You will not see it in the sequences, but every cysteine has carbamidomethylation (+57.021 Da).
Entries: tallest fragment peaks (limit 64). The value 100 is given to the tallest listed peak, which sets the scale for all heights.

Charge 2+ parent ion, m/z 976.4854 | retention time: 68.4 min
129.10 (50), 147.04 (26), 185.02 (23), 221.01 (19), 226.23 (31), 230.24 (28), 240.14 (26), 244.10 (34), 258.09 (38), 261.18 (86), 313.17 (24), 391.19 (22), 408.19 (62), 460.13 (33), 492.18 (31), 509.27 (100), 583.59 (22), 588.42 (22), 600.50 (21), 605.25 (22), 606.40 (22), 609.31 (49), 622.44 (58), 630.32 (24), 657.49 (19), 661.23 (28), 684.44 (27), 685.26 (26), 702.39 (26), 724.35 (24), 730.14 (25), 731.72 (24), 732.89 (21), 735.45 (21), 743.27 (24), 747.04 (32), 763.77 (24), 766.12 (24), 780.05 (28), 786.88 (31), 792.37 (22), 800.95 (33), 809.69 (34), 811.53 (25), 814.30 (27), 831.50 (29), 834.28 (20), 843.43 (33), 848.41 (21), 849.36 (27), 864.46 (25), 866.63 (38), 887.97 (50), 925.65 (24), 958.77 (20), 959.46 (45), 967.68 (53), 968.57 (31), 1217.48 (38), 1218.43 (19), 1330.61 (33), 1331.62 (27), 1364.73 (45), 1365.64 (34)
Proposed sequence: TTQEKNEQEEILTFNK
Match confidence: very high
Theoretical neutral mass: 1950.9535 Da; Explained intensity: 55%; Neutral mass: 1950.956 Da; Residues whose order the peaks leave open: T1-Q3
Matched peaks: 509.27 y4; 261.18 y2; 408.19 y3; 622.44 y5; 967.68 parent-H2O(2+); 129.10 y1-H2O; 609.31 b10(2+); 1364.73 y11; 959.46 b8; 1217.48 b10; 244.10 y2-NH3; 1365.64 y11 iso1; 460.13 b4; 1330.61 b11; 747.04 y12(2+); 831.50 b7; 1331.62 b11 iso1; 814.30 b7-NH3; 684.44 b6-H2O; 147.04 y1; 702.39 b6; 811.53 y13(2+); 864.46 y7; 313.17 b3-H2O; 185.02 b2-H2O; 588.42 b5; 391.19 y3-NH3; 605.25 y5-NH3; 735.45 y6; 1218.43 b10 iso1

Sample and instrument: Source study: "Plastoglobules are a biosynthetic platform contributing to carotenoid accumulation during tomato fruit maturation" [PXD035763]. The sample analysed here came from Solanum lycopersicum. Plastoglobules were isolated from chloroplasts of mature green tomato fruit and chromoplasts of ripe red fruit. Their proteomes were compared to test whether chromoplast plastoglobules act as a carotenoid biosynthesis platform. Two independent biological replicates were analysed per plastid type. For digestion, trypsin was used. The measurements were made on Orbitrap Exploris 480. MS2 resolution: low (0.5 m/z tolerance).